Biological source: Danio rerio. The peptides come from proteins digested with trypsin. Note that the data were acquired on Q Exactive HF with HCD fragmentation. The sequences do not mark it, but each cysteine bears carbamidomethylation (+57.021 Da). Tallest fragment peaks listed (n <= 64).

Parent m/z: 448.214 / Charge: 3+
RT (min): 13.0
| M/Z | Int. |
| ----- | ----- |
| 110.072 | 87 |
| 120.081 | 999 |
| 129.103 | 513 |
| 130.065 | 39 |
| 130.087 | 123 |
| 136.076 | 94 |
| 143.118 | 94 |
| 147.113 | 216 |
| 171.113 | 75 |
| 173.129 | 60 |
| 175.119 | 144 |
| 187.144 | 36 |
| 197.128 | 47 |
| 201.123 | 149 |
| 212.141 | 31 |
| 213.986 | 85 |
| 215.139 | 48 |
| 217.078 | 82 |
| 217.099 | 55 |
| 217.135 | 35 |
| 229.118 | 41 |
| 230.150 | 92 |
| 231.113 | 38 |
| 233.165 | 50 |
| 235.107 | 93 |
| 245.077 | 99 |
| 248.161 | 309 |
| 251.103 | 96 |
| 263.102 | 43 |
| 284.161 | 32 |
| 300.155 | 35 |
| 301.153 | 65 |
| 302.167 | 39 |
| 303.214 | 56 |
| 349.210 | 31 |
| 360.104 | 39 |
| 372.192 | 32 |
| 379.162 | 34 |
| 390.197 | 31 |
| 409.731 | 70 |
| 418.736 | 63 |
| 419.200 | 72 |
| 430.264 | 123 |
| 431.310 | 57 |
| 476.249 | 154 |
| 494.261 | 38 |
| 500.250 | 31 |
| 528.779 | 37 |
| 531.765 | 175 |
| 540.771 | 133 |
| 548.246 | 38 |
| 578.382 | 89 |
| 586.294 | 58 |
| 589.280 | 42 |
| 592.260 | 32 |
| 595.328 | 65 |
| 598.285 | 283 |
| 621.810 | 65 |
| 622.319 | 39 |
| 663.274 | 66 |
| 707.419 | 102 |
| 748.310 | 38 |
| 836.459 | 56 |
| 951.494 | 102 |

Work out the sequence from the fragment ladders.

The 3+ precursor at m/z 448.214 corresponds to a neutral mass of 1341.620 Da.

y series from the C-terminal end, starting value H2O + H+ (19.018):
y1 175.119: +156.101 = R
y2 303.214: +128.095 = K
y3 431.310: +128.096 = K
y4 578.382: +147.072 = F
y5 707.419: +129.037 = E
y6 836.459: +129.040 = E
y7 951.494: +115.035 = D
Between the last y ion and the whole peptide (MH+): 391.13 = a gap of unknown composition

These singly charged ions give only part of the sequence: (391.13 Da)DEEFKKR.

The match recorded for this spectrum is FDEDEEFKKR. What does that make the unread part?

Gap 391.13 -> FDE (391.138)
The peptide's calculated mass is 1341.620 Da.

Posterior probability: 0.99
Interpreted peaks: 120.081 = imm. F, 598.285 = y_9^2, 531.765 = y_8-H2O^2, 476.249 = y_7^2, 175.119 = y_1, 540.771 = y_8^2, 951.494 = y_7, 707.419 = y_5, 245.077 = internal DE, 235.107 = a_2, 578.382 = y_4, 409.731 = y_6-H2O^2, 418.736 = y_6^2, 431.310 = y_3, 303.214 = y_2, 836.459 = y_6, 263.102 = b_2, 589.280 = y_9-H2O^2, 360.104 = internal DED